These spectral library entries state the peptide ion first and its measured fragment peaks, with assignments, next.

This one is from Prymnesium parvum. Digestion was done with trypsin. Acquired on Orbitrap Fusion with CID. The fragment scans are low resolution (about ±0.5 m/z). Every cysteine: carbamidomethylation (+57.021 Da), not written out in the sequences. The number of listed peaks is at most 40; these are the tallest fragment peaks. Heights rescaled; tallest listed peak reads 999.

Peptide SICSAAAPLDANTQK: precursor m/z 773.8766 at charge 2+
(255.2,34) | (272.1,77) | (311.2,78) | (312.1,47) | (345.2,164) | (361.1,48) (b3+) | (389.3,73) | (403.2,64) |
(424.2,95) | (425.2,81) | (443.2,37) | (474.4,36) | (483.1,83) | (490.4,42) (y4+) | (501.2,128) (b5-H2O+) | (502.2,75) |
(519.3,51) (b5+) | (555.2,45) | (556.2,85) | (572.2,167) (b6-H2O+) | (590.3,102) (b6+) | (607.0,33) | (626.3,49) | (633.1,34) |
(643.3,280) (b7-H2O+) | (661.4,246) (b7+) | (673.9,136) (y13++) | (676.2,59) | (684.4,37) | (755.4,119) | (756.3,86) | (764.3,37) |
(764.8,56) (prec-H2O++) | (886.5,999) (y8+) | (957.5,414) (y9+) | (1028.5,398) (y10+) | (1099.7,34) (y11+) | (1171.5,34) (b12+) | (1186.7,81) (y12+) | (1400.7,42) (b14+)
Chance of being right: 0.99

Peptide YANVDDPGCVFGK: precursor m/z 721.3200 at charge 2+
(235.1,87) (b2+) | (332.1,85) (b3-NH3+) | (349.2,214) (b3+) | (350.1,152) | (351.2,262) (y3+) | (352.2,116) | (391.3,662) | (420.3,225) (a4+) |
(421.2,118) | (444.3,86) | (448.2,298) (b4+) | (449.2,112) (b4+ 13C) | (450.3,109) (y4+) | (462.2,85) | (563.2,210) (b5+) | (564.2,152) |
(604.7,240) | (661.1,85) | (678.3,388) (b6+) | (678.9,85) | (679.3,210) | (704.4,247) | (712.8,138) | (713.2,228) |
(764.4,581) (y7+) | (765.4,688) | (766.4,183) | (879.4,175) (y8+) | (880.5,287) | (881.5,83) | (993.3,84) | (994.5,424) (y9+) |
(995.4,999) | (996.3,126) | (996.6,121) | (1092.5,187) | (1093.6,120) | (1094.5,180) | (1208.6,131) | (1239.5,165)
Chance of being right: 0.99

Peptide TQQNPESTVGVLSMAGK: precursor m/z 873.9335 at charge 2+
(342.2,114) | (358.2,44) (b3+) | (472.1,80) (b4+) | (493.2,137) (y5+) | (594.4,48) | (606.4,155) (y6+) | (705.4,35) (y7+) | (750.4,30) (y15-H2O++) |
(759.4,90) (y15++) | (762.4,197) (y8+) | (778.9,42) | (787.6,42) | (787.9,999) | (788.6,30) | (806.4,35) | (850.4,35) |
(855.8,89) | (856.5,32) | (861.6,80) (y9+) | (864.4,52) | (864.9,83) (prec-H2O++) | (865.4,50) | (896.5,38) | (962.5,70) (y10+) |
(967.4,31) (b9-H2O+) | (985.5,41) (b9+) | (1049.6,62) (y11+) | (1123.6,36) (b11-H2O+) | (1141.4,57) (b11+) | (1233.7,280) | (1254.7,36) (b12+) | (1257.7,44) (y13-H2O+) |
(1275.6,445) (y13+) | (1276.0,55) | (1341.6,33) (b13+) | (1348.8,36) | (1389.5,76) | (1389.8,135) (y14+) | (1472.7,40) (b14+) | (1517.7,30) (y15+)
Chance of being right: 0.99